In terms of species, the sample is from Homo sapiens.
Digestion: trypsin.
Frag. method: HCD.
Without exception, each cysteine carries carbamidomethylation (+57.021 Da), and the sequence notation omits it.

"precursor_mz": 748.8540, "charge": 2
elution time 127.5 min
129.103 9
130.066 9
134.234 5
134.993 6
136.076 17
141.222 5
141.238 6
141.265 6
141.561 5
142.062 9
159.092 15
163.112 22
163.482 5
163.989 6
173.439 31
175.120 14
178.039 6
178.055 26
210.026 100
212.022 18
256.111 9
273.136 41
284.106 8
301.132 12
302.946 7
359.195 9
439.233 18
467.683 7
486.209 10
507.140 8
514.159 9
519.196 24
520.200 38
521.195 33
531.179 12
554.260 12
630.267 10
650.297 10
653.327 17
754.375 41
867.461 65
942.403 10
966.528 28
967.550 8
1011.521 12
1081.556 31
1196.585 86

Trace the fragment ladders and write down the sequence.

The precursor at m/z 748.8540, charge 2+, has a neutral mass of 1495.693 Da.

y series | from C-terminus | start H2O + H+ (19.018):
y1 175.120: +156.102 = R
y3 439.233: +264.113 = a gap, perhaps T + Y
y4 554.260: +115.027 = D
y5 653.327: +99.067 = V
y6 754.375: +101.048 = T
y7 867.461: +113.086 = L/I
y8 966.528: +99.067 = V
y9 1081.556: +115.028 = D
y10 1196.585: +115.029 = D
Gap from the last y ion to MH+: 300.12 = a gap, perhaps H + Y, or N + W

b-ion series, N-terminus onward, starting at 1.007 (a proton):
b2 301.132: +300.125 = a gap, perhaps H + Y, or N + W
b4 531.179: +230.047 = tentatively D + D

Combined: <300.125>DDVLTVD<264.113>R. These steps give only the mass of each gap. Leu and Ile weigh the same, so both are written L.

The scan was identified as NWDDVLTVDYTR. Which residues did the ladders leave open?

- NW: calculated 300.122, observed 300.125
- YT: calculated 264.111, observed 264.113
The peptide's calculated mass is 1495.694 Da.

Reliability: 99%
What each peak is: 136.076 (Y immonium); 159.092 (W immonium); 175.120 (y_1); 273.136 (a_2); 284.106 (b_2-NH3); 301.132 (b_2); 439.233 (y_3); 514.159 (b_4-NH3); 531.179 (b_4); 554.260 (y_4); 653.327 (y_5); 754.375 (y_6); 867.461 (y_7); 966.528 (y_8); 1081.556 (y_9); 1196.585 (y_10)